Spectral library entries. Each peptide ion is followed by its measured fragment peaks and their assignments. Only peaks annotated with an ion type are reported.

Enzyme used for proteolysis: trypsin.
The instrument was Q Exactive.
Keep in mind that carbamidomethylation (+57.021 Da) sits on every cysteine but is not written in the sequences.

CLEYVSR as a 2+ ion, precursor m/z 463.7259
102.056	8	imm(E)
112.088	7	imm(R-NH3)
133.043	29	a1
136.076	60	imm(Y)
158.093	16	y1-NH3
159.113	11	VS-CO internal
175.120	42	y1
187.108	7	VS internal
245.125	29	y2-NH3
246.128	100	a2
262.152	16	y2
265.119	11	EY-CO internal
274.121	6	b2
293.114	12	EY internal
361.219	11	y3
403.167	5	b3
524.288	34	y4
635.318	14	y5-H2O
636.308	6	y5-NH3
653.328	67	y5
766.409	13	y6
Assignment confidence: 0.99